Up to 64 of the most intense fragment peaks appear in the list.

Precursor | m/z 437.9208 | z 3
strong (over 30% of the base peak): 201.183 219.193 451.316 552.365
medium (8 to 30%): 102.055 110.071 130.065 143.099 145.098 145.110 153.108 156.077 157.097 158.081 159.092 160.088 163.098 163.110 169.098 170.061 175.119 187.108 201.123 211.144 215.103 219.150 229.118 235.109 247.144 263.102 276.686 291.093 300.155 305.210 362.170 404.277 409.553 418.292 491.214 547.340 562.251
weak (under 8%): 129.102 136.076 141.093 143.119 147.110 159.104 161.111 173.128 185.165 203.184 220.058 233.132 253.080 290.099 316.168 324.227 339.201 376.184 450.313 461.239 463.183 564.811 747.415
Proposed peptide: VDFVEAVTK(+304.21) (prob. 98%)
Molecular formula: C53[13C]7H98N13[15N]O18 | Calculated mass: 1310.7389 Da | Precursor mass error: +1.3 ppm | Matched intensity: 34% | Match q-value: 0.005 | Species: Penaeus vannamei | Observed mass: 1310.741 Da | Residues whose order the peaks leave open: V1-D2, E5-V7
Peaks accounted for:
- y1, 451.316
- y2, 552.365
- y2(2+), 276.686
- b2, 215.103
- b3, 362.170
- b4, 461.239
- a2, 187.108
- int VEA, 300.155
- int FVE, 376.184
- int DFVE, 491.214
- imm. E, 102.055
- tag ion, 305.210

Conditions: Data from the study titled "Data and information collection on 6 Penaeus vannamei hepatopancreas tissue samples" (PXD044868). organism=Penaeus vannamei. Experimental condition: material: hepatopancreas; treatment: white spot syndrome virus infection; time: 12 h post infection. The proteins underwent trypsin digestion. The mass spectrometer used for acquisition was Q Exactive HF.